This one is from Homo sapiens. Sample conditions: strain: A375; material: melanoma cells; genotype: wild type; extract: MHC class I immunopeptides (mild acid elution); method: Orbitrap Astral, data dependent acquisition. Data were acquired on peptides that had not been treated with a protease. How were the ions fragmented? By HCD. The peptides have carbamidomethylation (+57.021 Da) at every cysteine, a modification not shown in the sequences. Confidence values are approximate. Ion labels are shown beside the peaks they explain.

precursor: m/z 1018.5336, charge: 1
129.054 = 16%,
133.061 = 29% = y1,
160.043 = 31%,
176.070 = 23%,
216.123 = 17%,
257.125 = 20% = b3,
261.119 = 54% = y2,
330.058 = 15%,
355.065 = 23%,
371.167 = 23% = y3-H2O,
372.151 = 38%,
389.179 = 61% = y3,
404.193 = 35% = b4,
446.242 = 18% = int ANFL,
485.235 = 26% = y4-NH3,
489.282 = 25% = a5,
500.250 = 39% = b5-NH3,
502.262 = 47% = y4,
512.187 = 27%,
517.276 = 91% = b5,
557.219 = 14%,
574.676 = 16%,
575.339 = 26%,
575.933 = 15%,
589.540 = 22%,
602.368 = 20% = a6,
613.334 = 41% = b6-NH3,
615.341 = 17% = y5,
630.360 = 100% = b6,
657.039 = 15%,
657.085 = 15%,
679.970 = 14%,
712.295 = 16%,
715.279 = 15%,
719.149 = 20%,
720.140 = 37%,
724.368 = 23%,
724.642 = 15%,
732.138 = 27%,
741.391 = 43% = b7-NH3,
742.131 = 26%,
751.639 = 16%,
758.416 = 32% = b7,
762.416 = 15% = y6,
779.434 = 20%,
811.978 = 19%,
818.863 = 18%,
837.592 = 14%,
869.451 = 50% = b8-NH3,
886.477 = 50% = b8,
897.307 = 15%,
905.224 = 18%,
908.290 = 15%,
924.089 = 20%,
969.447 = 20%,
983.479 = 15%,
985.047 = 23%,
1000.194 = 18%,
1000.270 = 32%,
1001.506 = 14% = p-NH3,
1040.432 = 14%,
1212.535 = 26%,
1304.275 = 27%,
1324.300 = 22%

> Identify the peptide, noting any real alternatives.
AANFLLQQN
Match confidence: high, 99%

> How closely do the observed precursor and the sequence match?
The calculated m/z equals 1018.5316; accordingly, the error equals +1.9 ppm.

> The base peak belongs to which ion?
m/z 630.360 is identified as b6, representing the first 6 residues (AANFLL), charge 1+.

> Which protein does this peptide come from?
UV excision repair protein RAD23 homolog B (RAD23B, P54727), residues 397 to 405.